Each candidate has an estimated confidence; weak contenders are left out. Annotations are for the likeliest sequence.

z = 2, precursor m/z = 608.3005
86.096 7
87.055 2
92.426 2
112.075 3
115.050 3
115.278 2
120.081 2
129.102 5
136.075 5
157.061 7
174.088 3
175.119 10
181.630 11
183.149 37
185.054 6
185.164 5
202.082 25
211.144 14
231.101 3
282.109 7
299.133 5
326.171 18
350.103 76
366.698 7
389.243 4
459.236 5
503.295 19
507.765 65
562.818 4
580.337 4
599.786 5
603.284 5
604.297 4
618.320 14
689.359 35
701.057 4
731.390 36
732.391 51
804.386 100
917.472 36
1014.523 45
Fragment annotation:
ion	m/z
Imm-L/I	86.096
Imm-N	87.055
a2	174.088
y1	175.119
int PL-CO	183.149
b2-NH3	185.054
b2	202.082
int PL	211.144
b3-NH3	282.109
b3	299.133
int PLD	326.171
y8^2	459.236
y4	503.295
y9^2	507.765
precursor-NH3^2	599.786
y5	618.320
y6	689.359
y7	804.386
y8	917.472
y9	1014.523
Ranked matches:
1. SNPLDADNLTR (very strong)
PTMs: none
Monoisotopic mass: 1214.5891 Da
Precursor mass error: -2.2 ppm
Measured neutral mass: 1214.586 Da
Order not shown by the fragments: S1-N2, N8-T10

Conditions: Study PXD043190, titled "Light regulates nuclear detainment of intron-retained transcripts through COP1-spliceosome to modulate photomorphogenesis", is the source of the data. The sample analysed here came from Arabidopsis thaliana. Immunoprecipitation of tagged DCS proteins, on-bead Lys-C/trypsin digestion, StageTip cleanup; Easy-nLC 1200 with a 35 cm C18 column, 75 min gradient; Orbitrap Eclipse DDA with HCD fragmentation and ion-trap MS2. Conditions of this sample: genotype: DCS2 overexpression (YFP tag); treatment: immunoprecipitation bait DCS2 (YFP tag). Proteolysis: trypsin. Peptides were fragmented with HCD.